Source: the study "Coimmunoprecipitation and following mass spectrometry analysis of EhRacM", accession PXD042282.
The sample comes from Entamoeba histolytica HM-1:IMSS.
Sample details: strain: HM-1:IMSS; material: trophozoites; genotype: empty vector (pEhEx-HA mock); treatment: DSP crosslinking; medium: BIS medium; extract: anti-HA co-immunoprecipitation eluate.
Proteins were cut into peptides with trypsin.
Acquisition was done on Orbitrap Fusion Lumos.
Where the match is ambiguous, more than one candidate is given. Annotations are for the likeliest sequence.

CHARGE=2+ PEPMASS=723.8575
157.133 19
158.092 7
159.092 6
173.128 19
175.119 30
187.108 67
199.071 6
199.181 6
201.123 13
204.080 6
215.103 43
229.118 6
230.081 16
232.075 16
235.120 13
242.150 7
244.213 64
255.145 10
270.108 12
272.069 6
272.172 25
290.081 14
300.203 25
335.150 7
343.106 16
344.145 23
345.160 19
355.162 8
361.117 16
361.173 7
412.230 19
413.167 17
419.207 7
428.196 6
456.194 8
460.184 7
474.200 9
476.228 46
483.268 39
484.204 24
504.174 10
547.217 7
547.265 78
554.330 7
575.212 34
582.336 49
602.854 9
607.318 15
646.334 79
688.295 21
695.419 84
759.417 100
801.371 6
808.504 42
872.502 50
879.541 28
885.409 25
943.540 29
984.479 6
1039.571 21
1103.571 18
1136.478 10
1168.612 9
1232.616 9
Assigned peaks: 158.09 (y1-NH3); 175.12 (y1); 187.11 (a2); 201.12 (int(VE-CO)); 204.08 (int(C[Carbamidomethyl]A-CO)); 215.10 (b2); 229.12 (int(VE)); 232.08 (int(C[Carbamidomethyl]A)); 255.15 (y2-NH3); 272.07 (int(EC[Carbamidomethyl]-H2O)); 272.17 (y2); 290.08 (int(EC[Carbamidomethyl])); 343.11 (int(EC[Carbamidomethyl]A-H2O)); 344.15 (b3); 345.16 (int(C[Carbamidomethyl]AI)); 361.12 (int(EC[Carbamidomethyl]A)); 412.23 (y4-CH4SO); 419.21 (y3); 460.18 (int(VEC[Carbamidomethyl]A)); 474.20 (int(EC[Carbamidomethyl]AI)); 476.23 (y4); 483.27 (y5-CH4SO); 504.17 (b4); 547.22 (a5); 547.27 (y5); 575.21 (b5); 582.34 (y6-CH4SO); 646.33 (y6); 688.30 (b6); 695.42 (y7-CH4SO); 759.42 (y7); 808.50 (y8-CH4SO); 872.50 (y8); 879.54 (y9-CH4SO); 943.54 (y9); 1039.57 (y10-CH4SO); 1103.57 (y10); 1168.61 (y11-CH4SO); 1232.62 (y11)
Peptide call: DVEC[Carbamidomethyl]AILVAGM[Oxidation]PR
Conf.: secure
Modified residues: carbamidomethylation on C4 and oxidation on M11
Bond coverage: 11 of 12
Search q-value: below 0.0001
Stretches of unproven order: D1-V2